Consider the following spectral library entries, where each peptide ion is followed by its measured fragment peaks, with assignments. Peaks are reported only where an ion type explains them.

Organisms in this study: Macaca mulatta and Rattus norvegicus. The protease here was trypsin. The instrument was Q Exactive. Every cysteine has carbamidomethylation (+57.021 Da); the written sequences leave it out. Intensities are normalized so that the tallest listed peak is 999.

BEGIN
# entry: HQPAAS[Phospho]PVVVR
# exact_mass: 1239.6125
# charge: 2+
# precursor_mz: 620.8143
#mass,intensity,assignment
101.071,24,immonium Q
110.071,467,immonium H
175.119,82,y1
248.113,123,b2-18
249.097,408,b2-17
266.124,705,b2
274.186,66,y2
373.253,62,y3
543.280,24,y10-18(2+)
569.374,292,y5
571.823,27,precursor-98(2+)
574.267,42,b6-98
638.397,24,y6-98
709.434,38,y7-98
877.521,999,y9-98
957.489,11,y9-18
975.498,240,y9
END
Match confidence: firm

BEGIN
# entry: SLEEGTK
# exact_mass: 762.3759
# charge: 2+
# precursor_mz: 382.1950
#mass,intensity,assignment
60.045,171,a1
74.060,105,immonium T
84.045,141,immonium E-18
84.081,264,immonium K-17
86.097,486,immonium L/I
102.055,104,immonium E
129.102,387,y1-18
130.086,93,y1-17
147.112,181,y1
173.128,999,a2
201.123,143,b2
248.159,52,y2
305.183,113,y3
416.212,45,y4-18
434.224,84,y4
545.255,145,y5-18
563.264,285,y5
END
Match confidence: firm